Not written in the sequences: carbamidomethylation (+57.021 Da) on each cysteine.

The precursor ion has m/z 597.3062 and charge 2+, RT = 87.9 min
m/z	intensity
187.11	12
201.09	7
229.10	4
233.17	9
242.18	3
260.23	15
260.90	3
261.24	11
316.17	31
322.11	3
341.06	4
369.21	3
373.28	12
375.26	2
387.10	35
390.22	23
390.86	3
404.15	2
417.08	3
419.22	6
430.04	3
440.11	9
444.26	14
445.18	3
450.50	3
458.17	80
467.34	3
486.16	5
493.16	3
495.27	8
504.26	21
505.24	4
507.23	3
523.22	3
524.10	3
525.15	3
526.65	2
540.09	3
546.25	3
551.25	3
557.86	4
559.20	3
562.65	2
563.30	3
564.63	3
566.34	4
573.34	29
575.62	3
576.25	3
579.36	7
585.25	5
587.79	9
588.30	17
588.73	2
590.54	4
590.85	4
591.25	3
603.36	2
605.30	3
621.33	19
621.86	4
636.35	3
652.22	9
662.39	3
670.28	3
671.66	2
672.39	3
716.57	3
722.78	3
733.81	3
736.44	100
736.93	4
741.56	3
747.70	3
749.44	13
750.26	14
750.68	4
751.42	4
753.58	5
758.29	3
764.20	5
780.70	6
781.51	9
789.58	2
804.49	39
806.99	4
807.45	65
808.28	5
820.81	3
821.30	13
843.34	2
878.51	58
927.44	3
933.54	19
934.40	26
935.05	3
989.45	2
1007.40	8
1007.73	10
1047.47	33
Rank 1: DAEAAYEALIK
Assignment confidence: very likely, 90%
Modifications: none | Error: +0.2 ppm | Bonds covered: 9 of 10 | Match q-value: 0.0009 | From protein: Uncharacterized protein (AB1Y20_021938, A0AB34JHC7) | Position in protein: 163-173 | Organism: Prymnesium parvum
Annotation:
  187.11 b2
  242.18 y2-H2O
  260.23 y2
  316.17 b3
  373.28 y3
  387.10 b4
  440.11 b5-H2O or y8 2+
  444.26 y4
  445.18 y4 13C
  458.17 b5
  495.27 y9-H2O 2+
  504.26 y9 2+
  573.34 y5
  588.30 p-H2O 2+
  621.33 b6
  736.44 y6
  750.26 b7
  807.45 y7
  808.28 y7 13C
  821.30 b8
  878.51 y8
  934.40 b9
  1047.47 b10

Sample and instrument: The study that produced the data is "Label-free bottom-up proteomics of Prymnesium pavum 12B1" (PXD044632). Sampled organism(s): Prymnesium parvum. Conditions of this sample: strain: 12B1; material: lyophilized cell pellet; extract: tryptic peptides (urea/SDS lysate). Peptides were generated by digestion with trypsin. Recorded with CID fragmentation (instrument: Orbitrap Fusion). Low-resolution MS/MS; allow 0.5 m/z on fragment masses.